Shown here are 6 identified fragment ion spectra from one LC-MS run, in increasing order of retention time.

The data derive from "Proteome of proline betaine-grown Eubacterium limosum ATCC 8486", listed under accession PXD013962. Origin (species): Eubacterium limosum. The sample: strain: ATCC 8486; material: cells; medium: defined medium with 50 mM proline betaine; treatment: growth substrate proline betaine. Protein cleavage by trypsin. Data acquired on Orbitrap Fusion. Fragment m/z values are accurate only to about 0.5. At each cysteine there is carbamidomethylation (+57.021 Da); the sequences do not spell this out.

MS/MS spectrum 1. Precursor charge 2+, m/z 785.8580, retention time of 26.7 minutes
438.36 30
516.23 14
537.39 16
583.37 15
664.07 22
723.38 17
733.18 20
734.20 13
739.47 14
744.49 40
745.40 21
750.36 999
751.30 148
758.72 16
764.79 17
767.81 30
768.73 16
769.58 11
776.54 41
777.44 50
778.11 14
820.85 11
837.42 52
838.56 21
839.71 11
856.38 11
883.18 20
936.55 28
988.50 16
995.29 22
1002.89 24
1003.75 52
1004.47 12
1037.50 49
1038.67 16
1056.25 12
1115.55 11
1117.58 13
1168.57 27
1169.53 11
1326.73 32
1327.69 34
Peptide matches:
* MIGTMTVNGEVMCK [probable]
Molecular formula: C63H111N17O21S4
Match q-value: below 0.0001
What each peak is:
438.36 y(3)
664.07 y(12) 2+
723.38 y(6)
837.42 y(7)
838.56 y(7) 13C
936.55 y(8)
1037.50 y(9)
1038.67 y(9) 13C
1168.57 y(10)
1169.53 y(10) 13C
1326.73 y(12)

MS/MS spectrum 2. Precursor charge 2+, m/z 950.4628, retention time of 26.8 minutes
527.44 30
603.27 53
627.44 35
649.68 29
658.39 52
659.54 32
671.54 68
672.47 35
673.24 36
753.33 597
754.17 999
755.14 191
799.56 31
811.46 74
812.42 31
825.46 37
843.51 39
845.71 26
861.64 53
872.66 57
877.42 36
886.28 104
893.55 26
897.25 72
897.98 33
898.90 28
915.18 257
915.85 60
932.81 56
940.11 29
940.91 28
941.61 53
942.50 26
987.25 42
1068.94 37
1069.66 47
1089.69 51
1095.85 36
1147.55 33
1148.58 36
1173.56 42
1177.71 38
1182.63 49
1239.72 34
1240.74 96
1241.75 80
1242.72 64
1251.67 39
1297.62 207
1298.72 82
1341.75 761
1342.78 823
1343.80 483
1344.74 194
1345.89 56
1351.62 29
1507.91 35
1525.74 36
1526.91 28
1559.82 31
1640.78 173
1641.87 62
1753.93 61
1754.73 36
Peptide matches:
* IARPEEDEELDIDDIK [secure]
Molecular formula: C80H130N20O33
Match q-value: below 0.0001
What each peak is:
603.27 y(5)
811.46 b(7)
812.42 b(7) 13C
941.61 precursor-H2O 2+
1069.66 b(9)
1089.69 y(9)
1182.63 b(10)
1297.62 b(11)
1298.72 b(11) 13C
1525.74 b(13)
1526.91 b(13) 13C
1559.82 y(13)
1640.78 b(14)
1641.87 b(14) 13C
1753.93 b(15)
1754.73 b(15) 13C

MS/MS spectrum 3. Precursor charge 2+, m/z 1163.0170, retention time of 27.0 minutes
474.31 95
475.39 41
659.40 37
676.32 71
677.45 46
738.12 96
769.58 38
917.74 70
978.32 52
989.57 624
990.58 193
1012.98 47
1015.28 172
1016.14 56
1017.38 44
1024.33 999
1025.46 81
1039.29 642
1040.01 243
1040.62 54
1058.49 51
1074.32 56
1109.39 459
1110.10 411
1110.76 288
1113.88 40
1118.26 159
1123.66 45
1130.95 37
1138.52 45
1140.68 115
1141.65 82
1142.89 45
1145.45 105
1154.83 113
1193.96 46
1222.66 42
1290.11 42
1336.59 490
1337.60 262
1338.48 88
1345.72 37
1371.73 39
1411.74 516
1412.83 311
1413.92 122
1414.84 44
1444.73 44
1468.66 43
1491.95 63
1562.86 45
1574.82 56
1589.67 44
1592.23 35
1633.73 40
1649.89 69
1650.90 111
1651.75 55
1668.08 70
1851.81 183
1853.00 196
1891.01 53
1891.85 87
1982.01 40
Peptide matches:
* YDRPCAAACGVDAIESDELGR [probable]
Molecular formula: C94H149N29O36S2
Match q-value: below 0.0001
What each peak is:
474.31 y(4)
475.39 y(4) 13C
659.40 y(6)-NH3
676.32 y(6)
989.57 y(9)
990.58 y(9) 13C
1015.28 y(19)-H2O 2+
1024.33 y(19) 2+
1336.59 b(12)
1337.60 b(12) 13C
1562.86 y(15)
1633.73 y(16)
1649.89 b(15)
1851.81 b(17)
1853.00 b(17) 13C
1891.01 y(18)

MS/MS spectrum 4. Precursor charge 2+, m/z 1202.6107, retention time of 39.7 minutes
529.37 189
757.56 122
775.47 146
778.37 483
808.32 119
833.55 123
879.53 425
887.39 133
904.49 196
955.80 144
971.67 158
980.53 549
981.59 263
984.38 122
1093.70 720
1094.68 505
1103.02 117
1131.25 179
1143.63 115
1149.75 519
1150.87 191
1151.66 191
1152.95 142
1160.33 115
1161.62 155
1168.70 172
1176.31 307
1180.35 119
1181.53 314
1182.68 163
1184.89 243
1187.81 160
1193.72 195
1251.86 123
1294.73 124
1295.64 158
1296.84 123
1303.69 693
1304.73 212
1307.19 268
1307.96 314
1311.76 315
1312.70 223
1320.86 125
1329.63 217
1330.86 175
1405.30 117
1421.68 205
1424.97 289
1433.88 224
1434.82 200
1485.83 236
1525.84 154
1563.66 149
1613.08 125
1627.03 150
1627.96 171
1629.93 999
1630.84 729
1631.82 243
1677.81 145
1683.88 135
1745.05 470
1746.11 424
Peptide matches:
* SLCDAIDPVNLILTTGGTGFSPR [probable]
Molecular formula: C104H170N28O35S
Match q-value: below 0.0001
What each peak is:
529.37 b(5)-H2O
775.47 b(7)
778.37 y(8)
879.53 y(9)
971.67 b(9)
980.53 y(10)
981.59 y(10) 13C
1093.70 y(11)
1094.68 y(11) 13C
1193.72 precursor-H2O 2+
1294.73 b(12)-NH3
1311.76 b(12)
1312.70 b(12) 13C
1424.97 b(13)
1433.88 y(14)
1434.82 y(14) 13C
1525.84 b(14)
1627.03 b(15)
1627.96 b(15) 13C
1629.93 y(16)
1630.84 y(16) 13C
1683.88 b(16)
1745.05 y(17)
1746.11 y(17) 13C

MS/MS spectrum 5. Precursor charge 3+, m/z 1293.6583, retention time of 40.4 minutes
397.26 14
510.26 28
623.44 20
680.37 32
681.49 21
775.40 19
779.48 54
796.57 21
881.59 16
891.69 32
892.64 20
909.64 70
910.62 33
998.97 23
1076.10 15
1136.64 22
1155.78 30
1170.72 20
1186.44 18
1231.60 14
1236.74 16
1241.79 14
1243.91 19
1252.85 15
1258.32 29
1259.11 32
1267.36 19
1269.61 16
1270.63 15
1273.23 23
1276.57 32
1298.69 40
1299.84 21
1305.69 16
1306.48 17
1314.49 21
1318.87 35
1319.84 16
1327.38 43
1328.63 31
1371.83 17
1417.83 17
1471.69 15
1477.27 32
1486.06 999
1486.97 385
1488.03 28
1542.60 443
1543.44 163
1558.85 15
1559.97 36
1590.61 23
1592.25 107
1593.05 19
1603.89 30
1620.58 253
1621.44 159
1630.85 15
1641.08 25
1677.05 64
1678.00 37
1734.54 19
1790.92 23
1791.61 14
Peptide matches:
* QGLDLLGVIPMDQQVFEYDAYGKPLVTLPEDSTAR [probable]
Molecular formula: C174H272N42O56S
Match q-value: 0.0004
What each peak is:
510.26 b(5)-NH3
680.37 b(7)-NH3
779.48 b(8)-NH3
796.57 b(8)
909.64 b(9)
910.62 b(9) 13C
1136.64 y(20) 2+
1298.69 y(12)
1299.84 y(12) 13C
1314.49 y(23) 2+
1486.06 y(26) 2+
1542.60 y(27) 2+
1592.25 y(28) 2+ or b(29)-H2O 2+
1620.58 y(29) 2+
1677.05 y(30) 2+
1790.92 y(32) 2+

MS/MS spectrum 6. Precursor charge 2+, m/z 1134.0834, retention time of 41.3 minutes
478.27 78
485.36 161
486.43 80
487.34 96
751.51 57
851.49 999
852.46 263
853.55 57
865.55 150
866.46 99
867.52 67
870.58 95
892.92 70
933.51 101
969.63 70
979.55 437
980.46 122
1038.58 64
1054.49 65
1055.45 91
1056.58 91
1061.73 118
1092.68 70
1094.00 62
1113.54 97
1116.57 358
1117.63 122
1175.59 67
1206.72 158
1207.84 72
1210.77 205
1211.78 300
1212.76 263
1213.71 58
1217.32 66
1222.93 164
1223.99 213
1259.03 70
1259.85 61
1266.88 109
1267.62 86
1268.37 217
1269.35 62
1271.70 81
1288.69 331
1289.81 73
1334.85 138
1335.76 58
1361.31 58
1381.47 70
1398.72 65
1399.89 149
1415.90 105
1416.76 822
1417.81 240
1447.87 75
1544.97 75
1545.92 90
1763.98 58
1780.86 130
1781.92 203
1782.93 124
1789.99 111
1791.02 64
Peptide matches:
* LLFADMELQNLQPYLTAMR [probable]
Molecular formula: C102H163N25O29S2
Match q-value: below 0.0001
What each peak is:
478.27 y(4)
851.49 y(7)
852.46 y(7) 13C
933.51 b(8)
979.55 y(8)
980.46 y(8) 13C
1061.73 b(9)
1092.68 y(9)
1175.59 b(10)
1206.72 y(10)
1207.84 y(10) 13C
1271.70 b(11)-NH3
1288.69 b(11)
1289.81 b(11) 13C
1334.85 y(11)
1335.76 y(11) 13C
1398.72 b(12)-H2O
1416.76 b(12)
1417.81 b(12) 13C
1447.87 y(12)
1789.99 b(15)
1791.02 b(15) 13C